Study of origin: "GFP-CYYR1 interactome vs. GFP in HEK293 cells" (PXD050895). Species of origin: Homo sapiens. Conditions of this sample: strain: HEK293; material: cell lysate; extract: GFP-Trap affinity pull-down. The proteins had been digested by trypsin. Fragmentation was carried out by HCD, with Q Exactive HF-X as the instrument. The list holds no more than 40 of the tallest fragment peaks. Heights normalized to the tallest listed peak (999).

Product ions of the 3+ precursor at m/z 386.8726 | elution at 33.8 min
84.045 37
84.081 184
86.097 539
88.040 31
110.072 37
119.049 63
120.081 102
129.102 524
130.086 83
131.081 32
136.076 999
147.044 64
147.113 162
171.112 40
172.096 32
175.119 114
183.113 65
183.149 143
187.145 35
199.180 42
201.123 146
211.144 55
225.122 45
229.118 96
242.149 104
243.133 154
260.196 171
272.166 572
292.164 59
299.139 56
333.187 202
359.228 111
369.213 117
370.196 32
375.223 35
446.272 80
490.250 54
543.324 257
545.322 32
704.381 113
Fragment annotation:
- Imm-K-NH3, 84.08
- Imm-L/I, 86.10
- Imm-D, 88.04
- y1-H2O, 129.10
- y1-NH3, 130.09
- Imm-Y, 136.08
- y1, 147.11
- y2, 260.20
- a2, 299.14
- y3, 375.22
- y4, 490.25
- y6, 704.38
What it could be:
- YYKTIDDLK (0.99)
Formula: C54H83N11O17; Monoisotopic mass: 1157.5968 Da; Cleavages seen: 5 of 8; Protein's organism: Homo sapiens; Measured neutral mass: 1157.596 Da; Order not shown by the fragments: Y1-K3, T4-I5